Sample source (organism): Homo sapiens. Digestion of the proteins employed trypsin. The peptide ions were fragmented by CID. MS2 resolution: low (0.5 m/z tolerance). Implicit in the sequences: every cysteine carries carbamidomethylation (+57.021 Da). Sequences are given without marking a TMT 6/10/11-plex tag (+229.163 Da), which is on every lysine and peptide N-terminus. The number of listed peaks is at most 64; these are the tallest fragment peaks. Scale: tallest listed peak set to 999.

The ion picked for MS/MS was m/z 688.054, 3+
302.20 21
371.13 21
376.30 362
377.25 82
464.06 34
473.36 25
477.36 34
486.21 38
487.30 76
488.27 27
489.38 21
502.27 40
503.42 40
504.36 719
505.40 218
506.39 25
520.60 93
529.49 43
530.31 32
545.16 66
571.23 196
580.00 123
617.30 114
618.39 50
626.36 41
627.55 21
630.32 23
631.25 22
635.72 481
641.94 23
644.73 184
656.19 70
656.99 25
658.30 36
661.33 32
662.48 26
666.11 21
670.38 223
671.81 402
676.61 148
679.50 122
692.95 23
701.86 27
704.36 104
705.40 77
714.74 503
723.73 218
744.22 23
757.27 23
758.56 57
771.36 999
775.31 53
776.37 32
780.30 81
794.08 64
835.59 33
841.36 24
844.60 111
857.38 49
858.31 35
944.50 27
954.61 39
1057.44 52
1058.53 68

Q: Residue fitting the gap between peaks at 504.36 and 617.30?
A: Peak-to-peak difference 112.94; matches leucine or isoleucine (L/I), residue mass 113.08.

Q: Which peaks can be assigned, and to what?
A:
mz,ion
376.30,y1
504.36,y2
617.30,y3
704.36,y4
503.42,y7²⁺
857.38,b5
944.50,b6
580.00,b8²⁺
644.73,b9²⁺
723.73,b11²⁺
780.30,b12²⁺ or y12-NH3²⁺
377.25,y1 iso1
505.40,y2 iso1
618.39,y3 iso1

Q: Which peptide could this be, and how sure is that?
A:
1) EQQELSLTEASLQK: very strong

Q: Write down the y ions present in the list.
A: y1, y2, y3, y4 and y7.